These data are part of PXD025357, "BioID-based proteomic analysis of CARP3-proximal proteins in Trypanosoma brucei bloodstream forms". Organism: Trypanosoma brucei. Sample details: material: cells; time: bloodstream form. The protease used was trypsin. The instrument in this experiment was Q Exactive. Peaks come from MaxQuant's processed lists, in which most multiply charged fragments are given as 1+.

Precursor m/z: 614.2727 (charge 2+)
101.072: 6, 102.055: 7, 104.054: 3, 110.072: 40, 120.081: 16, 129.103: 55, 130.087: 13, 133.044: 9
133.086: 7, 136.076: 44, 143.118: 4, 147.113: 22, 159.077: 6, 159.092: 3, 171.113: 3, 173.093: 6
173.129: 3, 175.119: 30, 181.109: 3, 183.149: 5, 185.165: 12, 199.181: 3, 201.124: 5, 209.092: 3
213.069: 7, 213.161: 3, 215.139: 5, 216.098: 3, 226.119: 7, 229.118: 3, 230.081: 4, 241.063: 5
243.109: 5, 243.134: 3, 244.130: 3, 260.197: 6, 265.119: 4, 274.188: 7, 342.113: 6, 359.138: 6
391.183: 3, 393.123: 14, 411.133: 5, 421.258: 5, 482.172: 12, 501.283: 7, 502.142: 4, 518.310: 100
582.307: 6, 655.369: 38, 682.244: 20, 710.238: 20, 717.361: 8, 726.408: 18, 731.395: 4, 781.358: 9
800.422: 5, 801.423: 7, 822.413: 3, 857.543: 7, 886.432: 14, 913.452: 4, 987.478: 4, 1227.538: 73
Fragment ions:
175.119,y1 +R
274.188,y2 +V
421.258,y3 +F
518.310,y4 +P
655.369,y5 +H
726.408,y6 +A
886.432,y7 +C[Carbamidomethyl]
987.478,y8 +T
241.063,b2 +C[Pyro-carbamidomethyl]P
342.113,b3 +T
502.142,b4 +C[Carbamidomethyl]
710.238,b6 +AH
501.283,y4-NH3
213.069,a2
682.244,a6
1227.538,precursor
359.138,internal-PTC[Carbamidomethyl]
110.072,H immonium
120.081,F immonium
133.044,C(cam) immonium
Peptide matches: {"C[Pyro-carbamidomethyl]PTC[Carbamidomethyl]AHPFVR": "moderate"}